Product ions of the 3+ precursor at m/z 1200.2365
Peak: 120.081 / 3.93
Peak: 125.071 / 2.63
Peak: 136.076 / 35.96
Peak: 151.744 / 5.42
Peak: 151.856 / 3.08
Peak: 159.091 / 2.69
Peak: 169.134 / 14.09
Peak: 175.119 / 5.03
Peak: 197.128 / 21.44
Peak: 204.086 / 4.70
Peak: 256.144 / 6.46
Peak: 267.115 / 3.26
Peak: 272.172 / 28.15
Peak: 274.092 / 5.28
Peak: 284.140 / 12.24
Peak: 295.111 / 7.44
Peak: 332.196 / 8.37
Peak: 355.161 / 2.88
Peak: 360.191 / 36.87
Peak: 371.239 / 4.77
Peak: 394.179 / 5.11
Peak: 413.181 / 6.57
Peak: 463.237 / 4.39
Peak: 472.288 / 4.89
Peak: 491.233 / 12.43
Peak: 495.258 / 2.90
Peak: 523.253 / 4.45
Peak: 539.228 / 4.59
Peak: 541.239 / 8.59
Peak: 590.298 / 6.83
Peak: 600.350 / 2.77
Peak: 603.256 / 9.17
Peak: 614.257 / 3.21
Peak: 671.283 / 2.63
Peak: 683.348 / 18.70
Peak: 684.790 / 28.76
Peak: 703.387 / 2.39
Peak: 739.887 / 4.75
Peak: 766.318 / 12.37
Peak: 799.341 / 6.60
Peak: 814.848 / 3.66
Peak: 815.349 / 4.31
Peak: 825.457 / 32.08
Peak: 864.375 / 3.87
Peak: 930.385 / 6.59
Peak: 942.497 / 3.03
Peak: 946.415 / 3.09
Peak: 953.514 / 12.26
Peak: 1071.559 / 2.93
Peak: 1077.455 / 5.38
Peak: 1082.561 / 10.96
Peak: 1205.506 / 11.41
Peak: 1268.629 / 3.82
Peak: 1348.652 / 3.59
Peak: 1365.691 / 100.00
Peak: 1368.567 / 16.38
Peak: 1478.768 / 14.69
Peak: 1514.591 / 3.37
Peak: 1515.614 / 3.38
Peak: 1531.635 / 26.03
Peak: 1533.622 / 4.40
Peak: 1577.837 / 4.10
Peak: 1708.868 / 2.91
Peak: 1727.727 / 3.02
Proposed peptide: MPQEQGQMFQYYPVYMVLPWEQPQQTVPR (good)
PTMs: none
Molecular formula: C165H240N40O45S3
Calculated monoisotopic mass: 3597.6883 Da
Mass error: -0.2 ppm
Explained intensity: 82%
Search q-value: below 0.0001
Source protein: Odontogenic ameloblast-associated protein (ODAM, A1E959)
Location: 135-163
Fragment assignments: y1 +R at 175.119; y2 +P at 272.172; y3 +V at 371.239; y4 +T at 472.288; y5 +Q at 600.350; y7 +PQ at 825.457; y8 +Q at 953.514; y9 +E at 1082.561; y10 +W at 1268.629; y11 +P at 1365.691; y11^2 at 683.348; y12 +L at 1478.768; y12^2 at 739.887; y13 +V at 1577.837; y14 +M at 1708.868; b5 at 614.257; b6 +G at 671.283; b7 +Q at 799.341; b8 +M at 930.385; b9 +F at 1077.455; b10 +Q at 1205.506; b11 +Y at 1368.567; b12 +Y at 1531.635; b14 +PV at 1727.727; y11-NH3 at 1348.652; b12-NH3 at 1514.591; PV-CO internal at 169.134; PV internal at 197.128; PW-CO internal at 256.144; YM-CO internal at 267.115; PW internal at 284.140; YM internal at 295.111; PQE internal at 355.161; YPV internal at 360.191; VYM internal at 394.179; PWE internal at 413.181; PVYM internal at 491.233; YYPV internal at 523.253; PWEQ internal at 541.239; PVYMV internal at 590.298; PVYMVL internal at 703.387; imm(F) at 120.081; imm(Y) at 136.076; imm(W) at 159.091

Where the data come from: Derived from Homo sapiens. Label-free proteomic comparison of the two craniopharyngioma subtypes, adamantinomatous (ACP) and papillary (PCP), using frozen tumor tissue. Six ACP and six PCP tumors were each analysed by single-run LC-MS/MS to find subtype-associated protein changes. Frozen tumor tissue digested with trypsin; label-free nanoLC-MS/MS on Ultimate 3000 RSLC with EASY-Spray C18 50 cm column coupled to Q Exactive Plus, data-dependent top-15 HCD acquisition. Protein cleavage by trypsin. MS/MS on Q Exactive Plus, fragmentation by HCD.